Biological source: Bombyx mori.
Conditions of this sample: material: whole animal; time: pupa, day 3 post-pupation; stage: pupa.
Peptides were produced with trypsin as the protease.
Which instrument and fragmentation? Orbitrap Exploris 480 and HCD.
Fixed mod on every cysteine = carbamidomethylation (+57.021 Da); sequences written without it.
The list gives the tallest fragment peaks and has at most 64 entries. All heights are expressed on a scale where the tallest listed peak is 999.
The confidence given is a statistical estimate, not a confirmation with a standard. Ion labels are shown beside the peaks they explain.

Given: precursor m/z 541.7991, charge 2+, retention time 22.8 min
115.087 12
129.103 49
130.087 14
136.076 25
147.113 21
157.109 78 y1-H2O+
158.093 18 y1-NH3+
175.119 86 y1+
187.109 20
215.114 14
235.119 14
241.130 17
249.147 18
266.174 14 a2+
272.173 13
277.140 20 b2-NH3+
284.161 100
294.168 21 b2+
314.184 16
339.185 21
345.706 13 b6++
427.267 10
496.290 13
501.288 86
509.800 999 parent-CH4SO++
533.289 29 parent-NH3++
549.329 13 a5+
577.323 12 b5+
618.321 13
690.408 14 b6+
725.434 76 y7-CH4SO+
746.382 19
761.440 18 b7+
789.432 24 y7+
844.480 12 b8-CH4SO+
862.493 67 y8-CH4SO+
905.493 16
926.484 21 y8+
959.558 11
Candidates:
1. RHPSVLAM(+15.99)R (good)
Chemical formula: C45H79N17O12S
Bonds covered: 6 of 8
Species: Bombyx mori
Order taken from the database: P3-V5